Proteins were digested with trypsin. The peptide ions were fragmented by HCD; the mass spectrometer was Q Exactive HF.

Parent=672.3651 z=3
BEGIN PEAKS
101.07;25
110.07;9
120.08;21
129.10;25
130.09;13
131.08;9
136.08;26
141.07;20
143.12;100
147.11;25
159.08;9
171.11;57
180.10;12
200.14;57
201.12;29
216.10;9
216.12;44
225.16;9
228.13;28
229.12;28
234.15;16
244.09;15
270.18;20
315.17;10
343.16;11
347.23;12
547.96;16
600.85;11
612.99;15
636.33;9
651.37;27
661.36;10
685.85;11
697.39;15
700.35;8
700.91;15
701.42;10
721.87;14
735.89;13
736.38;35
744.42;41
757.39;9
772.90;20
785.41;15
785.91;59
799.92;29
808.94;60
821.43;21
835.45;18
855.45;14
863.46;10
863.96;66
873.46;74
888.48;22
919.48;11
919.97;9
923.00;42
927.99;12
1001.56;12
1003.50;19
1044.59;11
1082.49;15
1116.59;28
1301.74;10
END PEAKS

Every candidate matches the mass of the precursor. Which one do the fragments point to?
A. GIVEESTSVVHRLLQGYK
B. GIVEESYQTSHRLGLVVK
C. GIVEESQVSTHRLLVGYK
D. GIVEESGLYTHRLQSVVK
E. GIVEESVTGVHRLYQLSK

Answer: E

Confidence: 90%
Peak identities:
  101.07 imm. Q
  110.07 imm. H
  129.10 y1-H2O
  130.09 y1-NH3
  131.08 int(TG-CO)
  136.08 imm. Y
  141.07 int(TG-H2O)
  143.12 a2
  147.11 y1
  159.08 int(TG)
  171.11 b2
  201.12 int(VT)
  229.12 int(VE)
  234.15 y2
  270.18 b3
  347.23 y3
  600.85 y10(2+)
  651.37 y11(2+)
  700.91 y12(2+)
  744.42 y13(2+)
  808.94 y14(2+)
  873.46 y15(2+)
  923.00 y16(2+)
  1044.59 y8
  1301.74 y11